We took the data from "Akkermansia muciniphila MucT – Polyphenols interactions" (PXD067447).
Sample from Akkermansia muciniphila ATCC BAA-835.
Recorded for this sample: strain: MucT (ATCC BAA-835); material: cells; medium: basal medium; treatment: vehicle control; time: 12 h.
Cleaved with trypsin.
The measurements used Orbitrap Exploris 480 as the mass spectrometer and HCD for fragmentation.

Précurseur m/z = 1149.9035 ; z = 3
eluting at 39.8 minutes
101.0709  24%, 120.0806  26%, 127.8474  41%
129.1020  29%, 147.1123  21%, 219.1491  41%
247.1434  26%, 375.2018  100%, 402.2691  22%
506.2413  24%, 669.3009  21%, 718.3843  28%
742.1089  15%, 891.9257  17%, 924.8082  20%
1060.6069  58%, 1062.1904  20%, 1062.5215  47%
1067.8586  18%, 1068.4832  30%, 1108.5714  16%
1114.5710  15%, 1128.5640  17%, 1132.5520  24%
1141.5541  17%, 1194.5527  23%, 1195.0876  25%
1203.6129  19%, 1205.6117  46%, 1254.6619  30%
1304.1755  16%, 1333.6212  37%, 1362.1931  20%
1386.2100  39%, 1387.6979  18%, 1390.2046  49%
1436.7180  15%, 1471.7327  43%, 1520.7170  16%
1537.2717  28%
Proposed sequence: FVQMYGDVVLGVQKTPDEDHEPFETAIAAIK
Chance of being right: 90%
Not ruled out: -
PTMs: none; Molecular formula: C156H239N37O49S; Explained intensity: 55%; Bond coverage: 11 of 30; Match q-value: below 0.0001; Taxon: Akkermansia muciniphila; Measured neutral mass: 3446.689 Da; Order not shown by the fragments: F1-V2, G6-D7, V9-Q13, K14-T15, P16-E21, P22-I27, A28-I30
Annotation:
375.20 b3
1060.61 y10
1390.20 y26(2+)
1471.73 y27(2+)
219.15 a2
1254.66 y23(2+)
129.10 y1-H2O
1537.27 y28(2+)
247.14 b2
120.08 F immonium
101.07 Q immonium
506.24 b4
1194.55 b21(2+)
402.27 y4
147.11 y1
669.30 b5
1067.86 y29(3+)
891.93 y16(2+)
1304.18 y24(2+)
1436.72 b13